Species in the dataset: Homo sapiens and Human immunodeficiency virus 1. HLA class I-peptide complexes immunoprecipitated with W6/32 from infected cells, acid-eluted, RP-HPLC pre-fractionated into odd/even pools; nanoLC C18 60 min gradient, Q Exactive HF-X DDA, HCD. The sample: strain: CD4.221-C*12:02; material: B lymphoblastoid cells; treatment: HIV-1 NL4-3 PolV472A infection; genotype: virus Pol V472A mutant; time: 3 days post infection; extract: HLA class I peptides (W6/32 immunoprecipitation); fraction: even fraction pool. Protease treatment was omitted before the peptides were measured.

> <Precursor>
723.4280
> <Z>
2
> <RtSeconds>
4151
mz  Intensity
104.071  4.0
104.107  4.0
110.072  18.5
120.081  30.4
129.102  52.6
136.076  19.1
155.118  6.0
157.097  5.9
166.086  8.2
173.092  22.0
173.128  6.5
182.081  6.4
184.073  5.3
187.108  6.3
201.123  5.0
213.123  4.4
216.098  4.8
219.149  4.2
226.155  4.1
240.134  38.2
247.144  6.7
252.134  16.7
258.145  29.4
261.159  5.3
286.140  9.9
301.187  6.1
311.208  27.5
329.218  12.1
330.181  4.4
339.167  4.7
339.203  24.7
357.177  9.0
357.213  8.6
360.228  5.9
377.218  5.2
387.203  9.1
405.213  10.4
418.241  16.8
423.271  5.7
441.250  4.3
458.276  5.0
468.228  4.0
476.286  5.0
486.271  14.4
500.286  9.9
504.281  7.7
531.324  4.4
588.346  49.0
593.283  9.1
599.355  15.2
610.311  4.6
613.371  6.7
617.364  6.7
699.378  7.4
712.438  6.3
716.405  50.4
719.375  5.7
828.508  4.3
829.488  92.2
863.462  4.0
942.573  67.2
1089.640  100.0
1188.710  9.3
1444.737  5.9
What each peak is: {"y4": 418.241, "y5 +L": 531.324, "y6 +G": 588.346, "y7 +Q": 716.405, "y8 +I": 829.488, "y9 +I": 942.573, "y10 +F": 1089.640, "y11 +V": 1188.710, "b2 +VG": 157.097, "b3 +T": 258.145, "b4 +V": 357.213, "b5 +F": 504.281, "b6 +I": 617.364, "y7-17": 699.378, "b3-18": 240.134, "b4-18": 339.203, "b5-18": 486.271, "b6-18": 599.355, "b7-18": 712.438, "a2": 129.102, "a4": 329.218, "a5": 476.286, "TV-28 internal": 173.128, "SV internal": 187.108, "TV internal": 201.123, "VF-28 internal": 219.149, "VF internal": 247.144, "FI internal": 261.159, "VFI internal": 360.228, "GTVF internal": 405.213, "imm. F": 120.081}
Proposed sequence: VGTVFIIQGLRSVG
Estimated probability: 0.99
Could also be: none
PTMs: none
Monoisotopic mass: 1444.8402 Da
Precursor mass error: +0.9 ppm
Matched intensity: 72%
From protein: HLA class II histocompatibility antigen, DQ alpha 2 chain (HLA-DQA2, P01906)
Location: 234-247
Stretches of unproven order: V1-G2, R11-G14